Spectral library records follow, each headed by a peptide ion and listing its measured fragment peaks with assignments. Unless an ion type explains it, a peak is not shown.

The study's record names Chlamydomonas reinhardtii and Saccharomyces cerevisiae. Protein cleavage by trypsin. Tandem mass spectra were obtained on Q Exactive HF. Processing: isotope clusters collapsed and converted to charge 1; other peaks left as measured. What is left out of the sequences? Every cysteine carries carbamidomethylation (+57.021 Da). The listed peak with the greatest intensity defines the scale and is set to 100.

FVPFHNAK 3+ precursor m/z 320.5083
[70.066,46] (P immonium) / [72.081,25] (V immonium) / [74.060,3] (y1(2+)) / [84.081,19] (K-NH3 immonium) / [110.072,9] (H immonium) /
[120.081,100] (F immonium) / [129.102,28] (y1-H2O) / [130.086,8] (y1-NH3) / [147.113,12] (y1) / [217.133,16] (int(PF-CO)) /
[219.149,39] (a2) / [245.127,6] (int(PF)) / [252.109,8] (int(HN)) / [285.135,12] (int(FH)) / [323.145,3] (int(HNA)) /
[332.193,10] (y3) / [399.176,3] (int(FHN)) / [469.253,12] (y4) / [616.318,12] (y5) / [713.371,8] (y6)
How sure: 99%

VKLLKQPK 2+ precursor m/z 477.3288
[70.066,18] (P immonium) / [72.081,15] (V immonium) / [84.045,5] (Q-NH3 immonium) / [84.081,18] (K-NH3 immonium) / [86.097,14] (L/I immonium) /
[101.072,3] (Q immonium) / [129.102,100] (y1-H2O) / [130.087,5] (y1-NH3) / [147.113,11] (y1) / [226.155,3] (y2-H2O) /
[228.171,10] (b2) / [244.166,10] (y2) / [341.255,4] (b3) / [354.213,4] (y3-H2O) / [355.197,5] (y3-NH3) /
[355.272,3] (int(KLL)) / [370.246,3] (int(LKQ)) / [372.226,3] (y3) / [483.329,13] (int(LLKQ)) / [500.319,6] (y4) /
[613.404,11] (y5) / [726.487,25] (y6) / [837.554,4] (y7-NH3) / [854.583,19] (y7)
How sure: 99%

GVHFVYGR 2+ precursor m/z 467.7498
[72.081,79] (V immonium) / [110.072,89] (H immonium) / [112.087,11] (R-NH3 immonium) / [120.081,28] (F immonium) / [129.102,100] (a2) /
[136.076,44] (Y immonium) / [157.097,15] (b2) / [158.092,13] (y1-NH3) / [175.119,48] (y1) / [232.141,26] (y2) /
[276.146,13] (b3-H2O) / [294.156,12] (b3) / [494.270,18] (y4) / [641.340,33] (y5) / [778.397,31] (y6)
How sure: 98%